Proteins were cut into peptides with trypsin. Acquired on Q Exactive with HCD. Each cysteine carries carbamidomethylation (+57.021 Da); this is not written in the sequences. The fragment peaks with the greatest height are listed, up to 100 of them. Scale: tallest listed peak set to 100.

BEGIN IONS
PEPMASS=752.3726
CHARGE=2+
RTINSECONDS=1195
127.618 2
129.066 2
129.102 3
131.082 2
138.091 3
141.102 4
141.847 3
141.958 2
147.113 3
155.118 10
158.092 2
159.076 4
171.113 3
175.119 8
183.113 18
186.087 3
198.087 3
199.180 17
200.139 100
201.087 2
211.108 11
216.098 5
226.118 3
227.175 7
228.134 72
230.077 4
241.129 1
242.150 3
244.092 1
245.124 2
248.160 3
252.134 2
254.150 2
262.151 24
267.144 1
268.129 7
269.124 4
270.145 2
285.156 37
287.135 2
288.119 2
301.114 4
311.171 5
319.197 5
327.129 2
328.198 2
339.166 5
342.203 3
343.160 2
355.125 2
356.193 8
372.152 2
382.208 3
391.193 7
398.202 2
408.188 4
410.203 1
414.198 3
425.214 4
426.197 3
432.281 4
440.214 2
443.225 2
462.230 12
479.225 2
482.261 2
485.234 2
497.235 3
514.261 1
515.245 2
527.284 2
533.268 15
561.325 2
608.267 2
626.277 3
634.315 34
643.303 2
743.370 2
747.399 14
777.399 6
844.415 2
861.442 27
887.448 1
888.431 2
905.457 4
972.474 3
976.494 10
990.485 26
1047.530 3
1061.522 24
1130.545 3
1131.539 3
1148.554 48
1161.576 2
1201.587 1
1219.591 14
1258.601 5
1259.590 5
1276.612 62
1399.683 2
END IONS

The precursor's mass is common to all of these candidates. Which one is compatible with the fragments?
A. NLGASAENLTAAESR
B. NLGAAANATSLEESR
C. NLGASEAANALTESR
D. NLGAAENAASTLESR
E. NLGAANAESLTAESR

Answer: A
Matches (b and y ions) = 19 for A, 9 for B, 13 for C, 10 for D and 11 for E.

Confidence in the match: very strong, 99%
Identified fragments: 200.139 a2, 228.134 b2, 1276.612 y13, 1148.554 y11, 285.156 b3, 634.315 y6, 861.442 y8, 990.485 y9, 1061.522 y10, 262.151 y2, 533.268 y5, 1219.591 y12, 747.399 y7, 462.230 y4, 211.108 b2-NH3, 175.119 y1, 356.193 b4, 391.193 y3, 268.129 b3-NH3, 339.166 b4-NH3, 1259.590 y13-NH3, 216.098 internal GAS, 1258.601 y13-H2O, 425.214 b5-H2O, 159.076 internal AS, 198.087 internal GAS-H2O, 497.235 b6-NH3, 426.197 b5-NH3, 972.474 y9-H2O, 1131.539 y11-H2O+i, 171.113 internal LG, 1130.545 y11-H2O, 242.150 internal LGA, 626.277 b7-NH3, 287.135 internal GASA, 443.225 b5, 129.066 internal GA, 288.119 internal SAE, 245.124 y2-NH3, 743.370 precursor-H2O²⁺, 844.415 y8-NH3, 643.303 b7, 328.198 a4, 131.082 internal AS-CO, 158.092 y1-NH3, 201.087 internal AE, 244.092 internal EN, 267.144 b3-H2O, 514.261 b6, 1201.587 y12-H2O